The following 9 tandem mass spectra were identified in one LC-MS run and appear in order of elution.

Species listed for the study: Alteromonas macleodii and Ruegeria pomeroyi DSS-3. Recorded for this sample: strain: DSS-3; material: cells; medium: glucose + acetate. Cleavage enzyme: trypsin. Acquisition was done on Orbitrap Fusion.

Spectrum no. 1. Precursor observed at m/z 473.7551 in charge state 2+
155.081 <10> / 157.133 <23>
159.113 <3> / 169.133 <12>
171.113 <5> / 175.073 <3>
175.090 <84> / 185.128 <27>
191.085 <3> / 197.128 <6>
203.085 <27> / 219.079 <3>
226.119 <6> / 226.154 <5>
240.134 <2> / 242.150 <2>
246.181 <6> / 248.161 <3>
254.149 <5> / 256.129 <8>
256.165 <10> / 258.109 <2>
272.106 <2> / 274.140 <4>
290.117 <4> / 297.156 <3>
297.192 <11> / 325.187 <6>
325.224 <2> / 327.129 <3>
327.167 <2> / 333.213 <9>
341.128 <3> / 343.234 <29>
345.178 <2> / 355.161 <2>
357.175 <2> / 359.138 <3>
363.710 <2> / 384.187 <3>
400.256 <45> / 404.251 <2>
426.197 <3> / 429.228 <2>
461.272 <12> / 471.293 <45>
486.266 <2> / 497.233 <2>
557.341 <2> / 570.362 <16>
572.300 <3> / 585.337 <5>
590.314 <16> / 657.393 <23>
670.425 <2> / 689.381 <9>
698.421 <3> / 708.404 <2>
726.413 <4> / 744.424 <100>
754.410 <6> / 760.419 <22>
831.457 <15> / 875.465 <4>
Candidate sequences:
#1 AMSSVAGPVK | firm
Formula: C40H71N11O13S
Explained intensity: 68%
Bond coverage: 8 of 9
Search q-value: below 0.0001
From protein: ATP synthase subunit alpha (atpA, Q5LNN9)
Organism: Ruegeria pomeroyi
Residues the ladder does not order: V9-K10
Peak labels:
246.181,y2
343.234,y3
400.256,y4
471.293,y5
570.362,y6
657.393,y7
744.424,y8
875.465,y9
203.085,b2
290.117,b3
325.224,y3-H2O
726.413,y8-H2O
363.710,y8-H2O²⁺
429.228,y9-H2O²⁺
272.106,b3-H2O
359.138,b4-H2O
175.090,a2
155.081,int(GP)
169.133,int(PV-CO)
171.113,int(VA)
175.073,int(SS)
191.085,int(MS-CO)
197.128,int(PV)
219.079,int(MS)
226.119,int(AGP)
254.149,int(GPV)
256.129,int(SSV-H2O)
274.140,int(SSV)
325.187,int(VAGP)
345.178,int(SSVA)
Likely also present: IAAVEGASVK [z=2] - b2 185.128, b3 256.165, y3 333.213, y4 404.251, y5 461.272, y6 590.314, y7 689.381, y8 760.419, y9 831.457

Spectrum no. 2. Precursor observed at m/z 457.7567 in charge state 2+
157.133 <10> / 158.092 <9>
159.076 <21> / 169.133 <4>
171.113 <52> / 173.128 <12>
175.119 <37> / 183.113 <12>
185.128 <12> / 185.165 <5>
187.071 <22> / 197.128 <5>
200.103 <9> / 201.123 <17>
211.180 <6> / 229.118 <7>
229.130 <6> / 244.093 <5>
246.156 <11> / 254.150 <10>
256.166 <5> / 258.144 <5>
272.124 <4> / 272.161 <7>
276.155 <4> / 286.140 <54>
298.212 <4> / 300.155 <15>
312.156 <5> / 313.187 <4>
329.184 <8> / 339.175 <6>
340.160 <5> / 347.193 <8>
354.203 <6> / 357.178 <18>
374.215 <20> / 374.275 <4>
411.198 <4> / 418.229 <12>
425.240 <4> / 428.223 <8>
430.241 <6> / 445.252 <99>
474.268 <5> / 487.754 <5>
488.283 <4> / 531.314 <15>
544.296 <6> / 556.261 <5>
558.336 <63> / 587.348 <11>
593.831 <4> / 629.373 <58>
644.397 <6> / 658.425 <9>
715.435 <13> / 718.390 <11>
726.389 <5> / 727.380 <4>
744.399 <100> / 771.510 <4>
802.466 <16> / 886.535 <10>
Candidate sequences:
#1 GLDALAQAR | firm
Formula: C38H67N13O13
Explained intensity: 70%
Bond coverage: 7 of 8
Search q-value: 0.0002
From protein: Transglycosylase SLT domain-containing protein (SPO2296, Q5LR36)
Organism: Ruegeria pomeroyi
Residues the ladder does not order: G1-L2
Peak labels:
175.119,y1
246.156,y2
374.215,y3
445.252,y4
558.336,y5
629.373,y6
744.399,y7
171.113,b2
286.140,b3
357.178,b4
158.092,y1-NH3
229.130,y2-NH3
428.223,y4-NH3
726.389,y7-H2O
727.380,y7-NH3
258.144,a3
329.184,a4
157.133,int(AL-CO)
159.076,int(DA-CO)
185.128,int(AL)
187.071,int(DA)
200.103,int(AQ)
229.118,int(LD)
256.166,int(ALA)
300.155,int(LDA)
313.187,int(LAQ)
Likely also present: LSAILAAEK [z=2] - b2 201.123, b3 272.161, y2 276.155, y3 347.193, y4 418.229, y5 531.314, y6 644.397, y7 715.435, y8 802.466

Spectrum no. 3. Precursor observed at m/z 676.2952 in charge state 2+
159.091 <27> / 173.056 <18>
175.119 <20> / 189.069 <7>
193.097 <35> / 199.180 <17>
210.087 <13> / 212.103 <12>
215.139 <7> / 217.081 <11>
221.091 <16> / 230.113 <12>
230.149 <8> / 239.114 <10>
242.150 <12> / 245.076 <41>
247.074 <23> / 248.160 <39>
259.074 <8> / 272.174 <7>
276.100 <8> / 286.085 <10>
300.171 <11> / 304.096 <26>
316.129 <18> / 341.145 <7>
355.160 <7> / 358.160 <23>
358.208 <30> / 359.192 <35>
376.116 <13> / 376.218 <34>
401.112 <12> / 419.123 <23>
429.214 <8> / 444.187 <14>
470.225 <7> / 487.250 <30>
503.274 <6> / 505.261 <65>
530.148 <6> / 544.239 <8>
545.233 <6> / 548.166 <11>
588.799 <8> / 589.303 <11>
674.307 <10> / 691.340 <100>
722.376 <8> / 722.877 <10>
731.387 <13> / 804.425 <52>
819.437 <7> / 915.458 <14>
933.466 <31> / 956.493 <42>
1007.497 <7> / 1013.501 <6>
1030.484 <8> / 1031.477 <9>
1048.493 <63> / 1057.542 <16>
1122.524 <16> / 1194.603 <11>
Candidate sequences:
#1 DGMDELWEQTK | firm
Formula: C57H86N14O22S
Explained intensity: 72%
Bond coverage: 8 of 10
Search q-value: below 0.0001
From protein: Aspartate-semialdehyde dehydrogenase (asd, Q5LM52)
Organism: Ruegeria pomeroyi
Residues the ladder does not order: D1-G2, T10-K11
Peak labels:
248.160,y2
376.218,y3
505.261,y4
691.340,y5
804.425,y6
933.466,y7
1048.493,y8
173.056,b2
304.096,b3
419.123,b4
548.166,b5
230.149,y2-H2O
358.208,y3-H2O
359.192,y3-NH3
487.250,y4-H2O
674.307,y5-NH3
915.458,y7-H2O
1030.484,y8-H2O
286.085,b3-H2O
401.112,b4-H2O
276.100,a3
189.069,int(GM)
212.103,int(QT-H2O)
217.081,int(DE-CO)
230.113,int(QT)
245.076,int(DE)
247.074,int(MD)
272.174,int(LW-CO)
300.171,int(LW)
316.129,int(WE)
358.160,int(DEL)
376.116,int(MDE)
429.214,int(ELW)
444.187,int(WEQ)
544.239,int(DELW)
545.233,int(WEQT)
159.091,imm W
Likely also present: GYIQTPGIHTPEQVAAWR [z=3] - y1 175.119, b2 221.091, y4 503.274, y8 956.493, y9 1057.542, y10 1194.603

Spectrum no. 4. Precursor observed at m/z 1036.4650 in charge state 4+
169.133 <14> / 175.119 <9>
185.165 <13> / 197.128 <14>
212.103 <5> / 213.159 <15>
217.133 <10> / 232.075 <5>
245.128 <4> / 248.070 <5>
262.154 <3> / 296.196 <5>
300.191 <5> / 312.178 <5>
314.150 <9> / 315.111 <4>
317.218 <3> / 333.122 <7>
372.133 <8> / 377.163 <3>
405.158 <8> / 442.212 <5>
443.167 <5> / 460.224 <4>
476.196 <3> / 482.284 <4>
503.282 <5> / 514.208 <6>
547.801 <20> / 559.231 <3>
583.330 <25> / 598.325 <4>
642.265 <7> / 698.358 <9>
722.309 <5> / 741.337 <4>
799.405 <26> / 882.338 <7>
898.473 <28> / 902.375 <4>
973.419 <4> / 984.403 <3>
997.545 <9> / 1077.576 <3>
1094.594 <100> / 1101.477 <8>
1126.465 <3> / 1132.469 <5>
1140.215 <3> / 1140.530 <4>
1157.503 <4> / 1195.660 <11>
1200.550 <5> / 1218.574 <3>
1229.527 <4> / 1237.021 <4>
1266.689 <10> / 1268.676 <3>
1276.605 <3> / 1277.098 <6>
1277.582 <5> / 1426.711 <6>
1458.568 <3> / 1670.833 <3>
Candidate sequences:
#1 VLSC(+57.02)PNC(+57.02)AAQVEFDPDTHAAEC(+57.02)PFC(+57.02)ATPVVTDTGIHR | firm
Formula: C175H268N50O59S4
Explained intensity: 80%
Bond coverage: 19 of 36
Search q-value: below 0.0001
From protein: RRN7-type domain-containing protein (SPO2990, Q5LP60)
Organism: Ruegeria pomeroyi
Residues the ladder does not order: V1-L2, P5-A9, E12-C22, P23-F24, G34-I35
Peak labels:
175.119,y1
312.178,y2
482.284,y4
583.330,y5
698.358,y6
799.405,y7
898.473,y8
997.545,y9
1094.594,y10
547.801,y10²⁺
598.325,y11²⁺
1266.689,y12
1426.711,y13
1670.833,y15
213.159,b2
300.191,b3
460.224,b4
973.419,b9
1101.477,b10
1200.550,b11
1237.021,b22²⁺
1077.576,y10-NH3
442.212,b4-H2O
185.165,a2
169.133,int(PV-CO)
197.128,int(PV)
212.103,int(PN)
217.133,int(PF-CO)
232.075,int(C(+57.02)A)
245.128,int(PF)
248.070,int(SC(+57.02))
296.196,int(PVV)
315.111,int(C(+57.02)AT-H2O)
333.122,int(C(+57.02)AT)
372.133,int(C(+57.02)PN)
405.158,int(C(+57.02)PF)
443.167,int(PNC(+57.02)A)
476.196,int(PFC(+57.02)A)
514.208,int(PNC(+57.02)AA)
642.265,int(PNC(+57.02)AAQ)

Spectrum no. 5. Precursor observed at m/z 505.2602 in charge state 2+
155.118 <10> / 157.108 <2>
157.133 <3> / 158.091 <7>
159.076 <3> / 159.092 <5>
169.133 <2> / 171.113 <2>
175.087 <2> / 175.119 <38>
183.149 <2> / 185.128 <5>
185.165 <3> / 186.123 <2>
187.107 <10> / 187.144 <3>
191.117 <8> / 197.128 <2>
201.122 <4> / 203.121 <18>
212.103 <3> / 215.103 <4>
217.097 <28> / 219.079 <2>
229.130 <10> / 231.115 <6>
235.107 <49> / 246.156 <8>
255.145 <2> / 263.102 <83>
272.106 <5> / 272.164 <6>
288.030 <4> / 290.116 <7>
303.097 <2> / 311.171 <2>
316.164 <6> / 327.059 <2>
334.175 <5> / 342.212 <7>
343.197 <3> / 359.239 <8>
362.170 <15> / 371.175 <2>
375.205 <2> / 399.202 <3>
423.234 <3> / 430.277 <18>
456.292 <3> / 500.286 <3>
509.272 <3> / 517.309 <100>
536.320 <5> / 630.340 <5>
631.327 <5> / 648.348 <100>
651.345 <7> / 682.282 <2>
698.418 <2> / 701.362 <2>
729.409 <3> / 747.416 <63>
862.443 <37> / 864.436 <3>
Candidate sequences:
#1 FDVMSALAR | firm
Formula: C44H72N12O13S
Explained intensity: 83%
Bond coverage: 8 of 8
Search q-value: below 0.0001
From protein: Transcriptional regulator, MarR family (SPOA0405, Q5LKH6)
Organism: Ruegeria pomeroyi
Residues the ladder does not order: none
Peak labels:
175.119,y1
246.156,y2
359.239,y3
430.277,y4
517.309,y5
648.348,y6
747.416,y7
862.443,y8
263.102,b2
362.170,b3
157.108,y1-H2O
158.091,y1-NH3
229.130,y2-NH3
342.212,y3-NH3
500.286,y5-NH3
630.340,y6-H2O
631.327,y6-NH3
316.164,y6-NH3²⁺
729.409,y7-H2O
235.107,a2
334.175,a3
157.133,int(AL-CO)
159.076,int(SA)
185.128,int(AL)
187.107,int(DV-CO)
203.121,int(VM-CO)
215.103,int(DV)
219.079,int(MS)
231.115,int(VM)
272.106,int(MSA-H2O)
290.116,int(MSA)
343.197,int(SALA)

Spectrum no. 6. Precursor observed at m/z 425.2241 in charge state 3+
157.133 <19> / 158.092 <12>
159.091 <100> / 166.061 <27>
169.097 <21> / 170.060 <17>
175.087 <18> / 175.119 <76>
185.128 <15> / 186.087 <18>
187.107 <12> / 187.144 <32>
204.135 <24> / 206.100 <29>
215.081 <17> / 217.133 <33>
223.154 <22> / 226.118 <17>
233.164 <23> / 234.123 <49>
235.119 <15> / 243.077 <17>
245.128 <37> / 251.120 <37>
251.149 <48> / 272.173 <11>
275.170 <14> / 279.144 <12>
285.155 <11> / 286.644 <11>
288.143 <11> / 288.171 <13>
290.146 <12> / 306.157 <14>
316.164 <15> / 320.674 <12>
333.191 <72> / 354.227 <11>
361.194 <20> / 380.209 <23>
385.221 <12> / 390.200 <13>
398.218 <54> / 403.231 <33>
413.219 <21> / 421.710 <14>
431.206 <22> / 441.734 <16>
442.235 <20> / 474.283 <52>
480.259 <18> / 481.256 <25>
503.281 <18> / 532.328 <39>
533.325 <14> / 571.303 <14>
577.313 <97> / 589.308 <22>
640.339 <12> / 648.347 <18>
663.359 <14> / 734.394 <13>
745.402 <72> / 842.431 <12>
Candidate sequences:
#1 MFIHPAPFWK | firm
Formula: C65H88N14O11S
Explained intensity: 34%
Bond coverage: 6 of 9
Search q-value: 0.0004
From protein: Sarcosine oxidase, alpha subunit family (SPO2345, Q5LQY7)
Organism: Ruegeria pomeroyi
Residues the ladder does not order: M1-I3, W9-K10
Peak labels:
333.191,y2
480.259,y3
577.313,y4
648.347,y5
745.402,y6
441.734,y7²⁺
316.164,y2-NH3
251.120,a2
306.157,int(HPA)
398.218,int(FIH)
413.219,int(PAPF)
431.206,int(PFW)
159.091,imm W

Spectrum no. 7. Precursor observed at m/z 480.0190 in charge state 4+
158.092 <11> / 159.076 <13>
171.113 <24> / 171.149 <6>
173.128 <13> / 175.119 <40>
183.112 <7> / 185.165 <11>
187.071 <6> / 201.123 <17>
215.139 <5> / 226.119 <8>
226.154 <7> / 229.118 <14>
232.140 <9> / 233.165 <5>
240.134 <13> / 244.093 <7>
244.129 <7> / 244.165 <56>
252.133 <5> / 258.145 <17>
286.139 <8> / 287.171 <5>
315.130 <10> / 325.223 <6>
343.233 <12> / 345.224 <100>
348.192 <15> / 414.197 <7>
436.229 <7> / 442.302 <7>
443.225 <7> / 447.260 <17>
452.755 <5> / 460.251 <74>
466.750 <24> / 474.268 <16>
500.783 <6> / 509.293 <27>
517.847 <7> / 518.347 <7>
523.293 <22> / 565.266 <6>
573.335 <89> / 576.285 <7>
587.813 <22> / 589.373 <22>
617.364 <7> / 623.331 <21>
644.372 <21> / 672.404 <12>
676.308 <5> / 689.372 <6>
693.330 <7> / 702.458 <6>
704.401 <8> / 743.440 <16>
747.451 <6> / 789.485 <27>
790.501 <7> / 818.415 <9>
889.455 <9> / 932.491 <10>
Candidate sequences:
#1 IDKPLHGGNLEAVLDGLR | firm
Formula: C84H141N25O26
Explained intensity: 52%
Bond coverage: 10 of 17
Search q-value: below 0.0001
From protein: UvrABC system protein B (uvrB, Q5LVZ9)
Organism: Ruegeria pomeroyi
Residues the ladder does not order: I1-D2, K3-H6, G7-N9, G16-L17
Peak labels:
175.119,y1
345.224,y3
460.251,y4
573.335,y5
287.171,y5²⁺
672.404,y6
743.440,y7
229.118,b2
704.401,b6
932.491,b9
466.750,b9²⁺
523.293,b10²⁺
587.813,b11²⁺
623.331,b12²⁺
158.092,y1-NH3
443.225,y4-NH3
201.123,a2
226.154,int(KP)
244.129,int(DK)
286.139,int(LDG)
414.197,int(GNLE)
576.285,int(PLHGGN)
Likely also present: GLSLFVVPK [z=2] - b2 171.113, y2 244.165, b3 258.145, y3 343.233, y4 442.302, y5 589.373, b6 617.364, y6 702.458, y7 789.485

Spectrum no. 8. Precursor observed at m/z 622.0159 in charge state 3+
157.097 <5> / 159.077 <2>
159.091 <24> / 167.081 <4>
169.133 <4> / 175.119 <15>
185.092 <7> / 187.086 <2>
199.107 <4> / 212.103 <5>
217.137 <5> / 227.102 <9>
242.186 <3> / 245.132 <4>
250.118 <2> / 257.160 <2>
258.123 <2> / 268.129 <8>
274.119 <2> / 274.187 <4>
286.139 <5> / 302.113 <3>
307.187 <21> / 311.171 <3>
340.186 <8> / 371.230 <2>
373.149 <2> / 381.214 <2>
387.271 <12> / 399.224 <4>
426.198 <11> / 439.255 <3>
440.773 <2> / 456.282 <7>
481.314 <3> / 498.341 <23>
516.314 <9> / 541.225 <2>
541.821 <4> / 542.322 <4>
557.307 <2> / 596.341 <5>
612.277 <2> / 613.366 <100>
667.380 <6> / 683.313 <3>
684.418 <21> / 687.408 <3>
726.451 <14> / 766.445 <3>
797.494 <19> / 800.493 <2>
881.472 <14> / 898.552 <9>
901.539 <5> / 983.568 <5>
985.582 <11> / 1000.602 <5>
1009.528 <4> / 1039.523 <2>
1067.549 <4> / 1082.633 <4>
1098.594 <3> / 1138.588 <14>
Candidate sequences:
#1 IKVDPNVDWAIPELVR | firm
Formula: C86H138N22O24
Explained intensity: 68%
Bond coverage: 12 of 15
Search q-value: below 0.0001
From protein: Branched-chain amino acid ABC transporter, periplasmic branched-chain amino acid-binding protein (SPO3705, Q5LM59)
Organism: Ruegeria pomeroyi
Residues the ladder does not order: I1-K2, V3-D4, P5-N6
Peak labels:
175.119,y1
274.187,y2
387.271,y3
516.314,y4
613.366,y5
307.187,y5²⁺
726.451,y6
797.494,y7
983.568,y8
1098.594,y9
242.186,b2
456.282,b4
667.380,b6
766.445,b7
881.472,b8
1067.549,b9
1138.588,b10
257.160,y2-NH3
596.341,y5-NH3
439.255,b4-NH3
199.107,int(PE-CO)
212.103,int(PN)
227.102,int(PE)
258.123,int(WA)
274.119,int(DW-CO)
302.113,int(DW)
311.171,int(PNV)
340.186,int(IPE)
373.149,int(DWA)
426.198,int(VDPN)
612.277,int(PNVDW)
683.313,int(PNVDWA)
159.091,imm W
Likely also present: ASPSTLWPLLR [z=2] - b2 159.077, y4 498.341, y5 684.418, y7 898.552, y8 985.582, y9 1082.633

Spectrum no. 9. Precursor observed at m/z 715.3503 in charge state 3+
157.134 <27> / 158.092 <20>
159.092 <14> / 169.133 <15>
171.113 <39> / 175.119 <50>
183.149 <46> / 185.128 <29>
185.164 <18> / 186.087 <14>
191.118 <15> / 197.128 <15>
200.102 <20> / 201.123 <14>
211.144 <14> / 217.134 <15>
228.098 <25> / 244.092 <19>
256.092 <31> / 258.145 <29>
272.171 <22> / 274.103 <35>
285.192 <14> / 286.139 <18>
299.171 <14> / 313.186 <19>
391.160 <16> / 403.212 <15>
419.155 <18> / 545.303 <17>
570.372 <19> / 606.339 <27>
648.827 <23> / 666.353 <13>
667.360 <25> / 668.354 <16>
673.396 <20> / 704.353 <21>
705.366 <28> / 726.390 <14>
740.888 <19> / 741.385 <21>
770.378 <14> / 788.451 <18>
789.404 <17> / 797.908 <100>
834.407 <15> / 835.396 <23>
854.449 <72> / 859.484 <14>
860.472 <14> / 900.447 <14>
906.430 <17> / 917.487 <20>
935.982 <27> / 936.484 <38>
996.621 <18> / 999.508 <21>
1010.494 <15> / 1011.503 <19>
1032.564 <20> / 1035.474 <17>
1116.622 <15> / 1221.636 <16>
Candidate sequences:
#1 DGTYINALGQSFRDFLNGR | good
Formula: C94H142N28O30
Explained intensity: 36%
Bond coverage: 8 of 18
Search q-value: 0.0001
From protein: Glutamate--cysteine ligase (gshA, Q5LMD8)
Organism: Ruegeria pomeroyi
Residues the ladder does not order: D1-T3, G9-D14, F15-G18
Peak labels:
175.119,y1
606.339,y5
648.827,y11²⁺
705.366,y12²⁺
740.888,y13²⁺
797.908,y14²⁺
854.449,y15²⁺
935.982,y16²⁺
274.103,b3
158.092,y1-NH3
256.092,b3-H2O
419.155,b4-H2O
299.171,int(INA)
741.385,y13²⁺+i
936.484,y16²⁺+i